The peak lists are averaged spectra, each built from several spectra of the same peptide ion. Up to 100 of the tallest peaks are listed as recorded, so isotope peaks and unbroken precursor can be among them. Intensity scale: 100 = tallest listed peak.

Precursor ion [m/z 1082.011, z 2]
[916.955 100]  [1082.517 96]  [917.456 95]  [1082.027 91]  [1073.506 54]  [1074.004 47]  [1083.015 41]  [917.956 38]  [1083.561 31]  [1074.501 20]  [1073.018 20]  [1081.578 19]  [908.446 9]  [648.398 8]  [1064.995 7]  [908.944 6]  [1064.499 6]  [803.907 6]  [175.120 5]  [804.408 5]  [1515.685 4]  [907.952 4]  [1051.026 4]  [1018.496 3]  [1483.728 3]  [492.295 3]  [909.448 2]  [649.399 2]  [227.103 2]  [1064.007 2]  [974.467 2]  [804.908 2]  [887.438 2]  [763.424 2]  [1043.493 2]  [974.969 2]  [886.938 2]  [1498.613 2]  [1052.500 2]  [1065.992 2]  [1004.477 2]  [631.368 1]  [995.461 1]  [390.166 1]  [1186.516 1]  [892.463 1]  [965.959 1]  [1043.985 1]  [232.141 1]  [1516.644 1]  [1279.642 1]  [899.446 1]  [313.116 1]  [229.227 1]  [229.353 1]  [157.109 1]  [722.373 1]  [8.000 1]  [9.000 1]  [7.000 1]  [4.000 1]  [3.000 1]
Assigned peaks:
175.120 y1
232.141 y2
492.295 y4
648.398 y5
763.424 y6
892.463 y7
722.373 y11²⁺
803.907 y12²⁺
916.955 y14²⁺
974.467 y15²⁺
157.109 y1-H2O
631.368 y5-NH3
1004.477 y8-NH3
1279.642 y10-NH3
907.952 y14-H2O²⁺
908.446 y14-NH3²⁺
965.959 y15-NH3²⁺
313.116 b3-H2O
1498.613 b12-NH3
1073.018 p-H2O²⁺
1073.506 p-NH3²⁺
1082.027 p²⁺
227.103 internal PE
390.166 internal PEY
649.399 y5 iso1
804.408 y12²⁺ iso1
804.908 y12²⁺ iso2
908.944 y14-NH3²⁺ iso1
909.448 y14-NH3²⁺ iso2
917.456 y14²⁺ iso1
917.956 y14²⁺ iso2
974.969 y15²⁺ iso1
1074.004 p-NH3²⁺ iso1
1074.501 p-NH3²⁺ iso2
1082.517 p²⁺ iso1
1083.015 p²⁺ iso2
Proposed sequence: QSDPEYFFKEEDRLFGR (99%)
Chemical formula: C98H139N25O31; Monoisotopic mass: 2162.0069 Da; Explained intensity: 88%; Bonds covered: 10 of 16; Protein match: Tyrosine--tRNA ligase (tyrS, P0AGJ9); Species: Escherichia coli; Stretches of unproven order: Q1-S2, P4-E5, F7-E10, L14-F15

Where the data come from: Sample from Escherichia coli. Fragmentation technique: HCD.